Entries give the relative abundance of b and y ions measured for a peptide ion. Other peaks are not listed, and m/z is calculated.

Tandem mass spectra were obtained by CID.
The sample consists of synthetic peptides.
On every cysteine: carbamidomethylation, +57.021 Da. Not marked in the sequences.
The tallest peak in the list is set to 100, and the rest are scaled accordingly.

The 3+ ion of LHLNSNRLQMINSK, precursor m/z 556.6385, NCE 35
709.383; 100 y12²⁺
251.150; 21 b2
652.841; 14 y11²⁺
234.145; 8 y2
364.234; 8 b3
761.401; 3 b13²⁺
777.912; 3 y13²⁺
474.772; 3 b8²⁺
595.819; 3 y10²⁺
717.885; 2 b12²⁺
592.312; 2 y5
478.277; 2 b4
604.322; 2 b10²⁺
461.272; 2 y4
348.188; 2 y3
418.230; 1 b7²⁺
948.537; 1 b8
720.371; 1 y6
660.864; 1 b11²⁺
495.282; 1 y8²⁺
679.352; 1 b6
833.455; 1 y7
340.180; 1 b6²⁺
835.453; 1 b7
283.158; 1 b5²⁺
417.231; 1 y7²⁺
239.642; 1 b4²⁺
565.309; 1 b5
1076.596; 1 b9
231.140; 1 y4²⁺
1207.636; 1 b10
552.303; 1 y9²⁺
174.598; 1 y3²⁺
182.621; 1 b3²⁺

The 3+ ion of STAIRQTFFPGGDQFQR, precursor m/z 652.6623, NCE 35
452.717; 100 y8²⁺
904.427; 41 y8
526.251; 40 y9²⁺
526.780; 40 b9²⁺
1052.552; 36 b9
905.484; 30 b8
884.450; 7 y15²⁺
807.374; 7 y7
575.306; 6 b10²⁺
1051.496; 5 y9
792.389; 4 y13²⁺
750.353; 4 y6
578.305; 3 y4
603.817; 3 b11²⁺
891.434; 3 b16²⁺
848.931; 2 y14²⁺
693.331; 2 y5
753.870; 2 b14²⁺
599.786; 2 y10²⁺
758.416; 2 b7
450.246; 2 y3
827.405; 1 b15²⁺
529.309; 1 b5
689.841; 1 b13²⁺
303.178; 1 y2
379.711; 1 b7²⁺
657.368; 1 b6
1198.564; 1 y10
714.339; 1 y12²⁺
347.169; 1 y5²⁺
373.208; 1 b4
260.124; 1 b3
404.191; 1 y7²⁺
1206.627; 1 b11
329.188; 1 b6²⁺
289.656; 1 y4²⁺
1263.648; 1 b12
1149.605; 1 b10

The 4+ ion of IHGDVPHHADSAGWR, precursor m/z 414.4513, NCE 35
360.505; 100 b10³⁺
361.198; 100 y2
389.516; 63 b11³⁺
583.771; 56 b11²⁺
418.220; 37 y3
540.255; 32 b10²⁺
514.571; 26 y14³⁺
209.614; 23 y3²⁺
423.199; 23 b4
567.265; 22 y10²⁺
175.119; 21 y1
576.289; 21 y5
251.150; 20 b2
619.289; 19 b12²⁺
619.320; 19 b6
378.513; 19 y10³⁺
378.693; 19 b7²⁺
489.257; 16 y4
381.680; 13 y7²⁺
447.222; 10 b8²⁺
522.267; 10 b5
432.202; 10 b13³⁺
518.739; 10 y9²⁺
245.132; 9 y4²⁺
288.648; 9 y5²⁺
482.741; 6 b9²⁺
494.229; 5 b14³⁺
647.800; 5 b13²⁺
346.162; 4 y6²⁺
346.162; 4 y9³⁺
450.210; 3 y8²⁺
181.103; 3 y2²⁺
310.164; 3 b6²⁺
691.316; 1 y6
756.379; 1 b7
899.412; 1 y8
308.172; 1 b3
762.353; 1 y7
212.103; 1 b4²⁺
674.313; 1 y12²⁺
298.484; 1 b8³⁺
300.475; 1 y8³⁺
616.800; 1 y11²⁺
771.353; 1 y14²⁺
893.438; 1 b8

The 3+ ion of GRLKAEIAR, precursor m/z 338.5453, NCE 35
359.240; 100 y3
327.214; 70 b3
455.309; 55 b4
246.156; 52 y2
263.677; 43 b5²⁺
488.283; 41 y4
328.198; 37 b6²⁺
175.119; 35 y1
344.211; 23 y6²⁺
280.164; 23 y5²⁺
559.320; 20 y5
214.130; 17 b2
400.753; 17 y7²⁺
384.740; 16 b7²⁺
526.346; 7 b5
420.259; 7 b8²⁺
228.158; 6 b4²⁺
180.124; 3 y3²⁺
655.389; 3 b6
478.804; 1 y8²⁺
687.415; 1 y6
164.111; 1 b3²⁺
123.582; 1 y2²⁺

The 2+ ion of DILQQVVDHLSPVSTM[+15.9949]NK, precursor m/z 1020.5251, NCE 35
1248.658; 100 b11
1161.626; 72 b10
879.424; 64 y8
1444.779; 58 b13
792.392; 58 y7
1343.662; 43 y12
1244.594; 36 y11
992.508; 35 y9
1129.567; 30 y10
963.012; 27 y17²⁺
1048.542; 26 b9
906.470; 23 y16²⁺
596.271; 19 y5
911.483; 14 b8
796.456; 13 b7
1442.731; 13 y13
890.451; 12 b16²⁺
697.388; 11 b6
509.239; 10 y4
1779.895; 9 b16
1531.812; 7 b14
785.898; 7 y14²⁺
1632.859; 7 b15
1570.789; 5 y14
565.287; 3 y10²⁺
581.317; 2 b10²⁺
470.261; 2 b4
766.409; 1 b14²⁺
342.202; 1 b3